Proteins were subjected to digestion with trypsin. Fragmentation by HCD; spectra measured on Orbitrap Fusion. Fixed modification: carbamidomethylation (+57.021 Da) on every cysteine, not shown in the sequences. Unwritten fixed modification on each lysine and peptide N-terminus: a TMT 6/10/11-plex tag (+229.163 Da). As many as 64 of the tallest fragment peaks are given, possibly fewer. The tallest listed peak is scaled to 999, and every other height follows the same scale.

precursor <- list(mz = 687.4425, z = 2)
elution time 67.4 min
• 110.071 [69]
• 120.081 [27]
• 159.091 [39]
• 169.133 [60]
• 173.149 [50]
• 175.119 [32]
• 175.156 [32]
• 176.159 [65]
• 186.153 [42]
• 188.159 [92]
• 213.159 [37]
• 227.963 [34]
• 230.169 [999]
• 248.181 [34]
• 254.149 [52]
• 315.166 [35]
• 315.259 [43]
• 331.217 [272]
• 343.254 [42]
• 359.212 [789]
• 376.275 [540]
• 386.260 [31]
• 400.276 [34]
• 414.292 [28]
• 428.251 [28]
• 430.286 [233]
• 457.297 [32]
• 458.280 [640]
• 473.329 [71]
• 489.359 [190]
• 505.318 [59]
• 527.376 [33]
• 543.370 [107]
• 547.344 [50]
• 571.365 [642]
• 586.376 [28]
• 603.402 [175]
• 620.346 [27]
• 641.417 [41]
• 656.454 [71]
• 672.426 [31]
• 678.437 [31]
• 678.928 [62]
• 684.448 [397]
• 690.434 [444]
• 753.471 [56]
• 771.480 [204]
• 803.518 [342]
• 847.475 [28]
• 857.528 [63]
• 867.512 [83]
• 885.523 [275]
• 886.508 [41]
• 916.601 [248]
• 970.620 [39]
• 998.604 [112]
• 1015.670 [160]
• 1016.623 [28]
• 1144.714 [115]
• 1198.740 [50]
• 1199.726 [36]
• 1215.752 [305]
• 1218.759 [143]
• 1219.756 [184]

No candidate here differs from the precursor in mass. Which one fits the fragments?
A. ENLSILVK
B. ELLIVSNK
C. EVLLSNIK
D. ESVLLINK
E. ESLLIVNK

Option C. Ion matches (b and y): 4 for A, 4 for B, 14 for C, 6 for D and 5 for E.

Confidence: very strong
Ions assigned: [(376.275, "y1"), (489.359, "y2"), (603.402, "y3"), (690.434, "y4"), (803.518, "y5"), (916.601, "y6"), (1015.670, "y7"), (359.212, "b1"), (458.280, "b2"), (571.365, "b3"), (684.448, "b4"), (771.480, "b5"), (885.523, "b6"), (998.604, "b7"), (586.376, "y3-NH3"), (672.426, "y4-H2O"), (753.471, "b5-H2O"), (867.512, "b6-H2O"), (331.217, "a1"), (430.286, "a2"), (543.370, "a3"), (656.454, "a4"), (857.528, "a6"), (678.437, "prec-H2O++"), (678.928, "prec-NH3++"), (213.159, "int. VL"), (315.166, "int. LSN"), (428.251, "int. LLSN"), (230.169, "cleaved tag")]